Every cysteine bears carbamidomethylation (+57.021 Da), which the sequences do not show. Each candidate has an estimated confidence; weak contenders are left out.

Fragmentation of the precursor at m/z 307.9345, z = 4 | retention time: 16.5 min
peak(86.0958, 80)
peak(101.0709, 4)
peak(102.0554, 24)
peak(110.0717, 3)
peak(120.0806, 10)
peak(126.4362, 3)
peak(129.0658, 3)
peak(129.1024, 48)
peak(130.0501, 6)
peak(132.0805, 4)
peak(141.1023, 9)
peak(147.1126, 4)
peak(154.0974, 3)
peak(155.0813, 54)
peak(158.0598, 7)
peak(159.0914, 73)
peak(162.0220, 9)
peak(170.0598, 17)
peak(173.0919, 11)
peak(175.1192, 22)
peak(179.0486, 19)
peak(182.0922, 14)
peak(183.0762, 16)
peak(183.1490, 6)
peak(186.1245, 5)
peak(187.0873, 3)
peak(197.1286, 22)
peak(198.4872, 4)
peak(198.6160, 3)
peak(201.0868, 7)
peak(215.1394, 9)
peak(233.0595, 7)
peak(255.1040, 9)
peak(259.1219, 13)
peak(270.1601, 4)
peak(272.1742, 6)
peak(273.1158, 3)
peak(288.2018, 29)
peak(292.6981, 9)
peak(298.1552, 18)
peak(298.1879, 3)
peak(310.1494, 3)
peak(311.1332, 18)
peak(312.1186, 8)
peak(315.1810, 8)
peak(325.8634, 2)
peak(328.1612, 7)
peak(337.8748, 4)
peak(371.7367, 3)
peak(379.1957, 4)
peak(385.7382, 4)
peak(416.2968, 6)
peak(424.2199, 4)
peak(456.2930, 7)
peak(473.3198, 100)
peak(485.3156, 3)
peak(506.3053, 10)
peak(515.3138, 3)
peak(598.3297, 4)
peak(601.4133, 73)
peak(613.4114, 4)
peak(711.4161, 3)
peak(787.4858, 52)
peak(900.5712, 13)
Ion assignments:
m/z 86.0958: L/I immonium
m/z 101.0709: a1
m/z 102.0554: E immonium
m/z 159.0914: W immonium
m/z 173.0919: internal AE-CO
m/z 175.1192: y1
m/z 182.0922: b2-H2O
m/z 183.0762: b2-NH3
m/z 186.1245: internal KG
m/z 201.0868: internal AE
m/z 288.2018: y2
m/z 292.6981: y5-NH3^2
m/z 311.1332: b3-H2O
m/z 312.1186: b3-NH3
m/z 315.1810: internal WK
m/z 385.7382: y6-NH3^2
m/z 416.2968: y3
m/z 424.2199: b4-H2O
m/z 456.2930: y4-NH3
m/z 473.3198: y4
m/z 506.3053: y8-H2O^2
m/z 515.3138: y8^2
m/z 601.4133: y5
m/z 787.4858: y6
m/z 900.5712: y7
Candidate sequences:
* QAEIWKGKLR - 0.99
Modifications: none
Monoisotopic mass: 1227.7088 Da
Error: +0.1 ppm
Cleavages seen: 8 of 9
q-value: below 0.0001
Protein: 5-oxoprolinase (SMACR_03136, A0A8S8ZXX1)
Location: 845-854
Species: Sordaria macrospora
Order taken from the database: Q1-A2

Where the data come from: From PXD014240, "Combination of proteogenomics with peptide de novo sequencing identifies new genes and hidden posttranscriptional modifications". Origin (species): Sordaria macrospora. Sample details: strain: R19027 (wild type); genotype: wild type; genome: PRJNA391581; material: mycelium; time: 7 days; medium: BMM liquid medium; method: trypsin digestion, pH 8. The digestion used trypsin.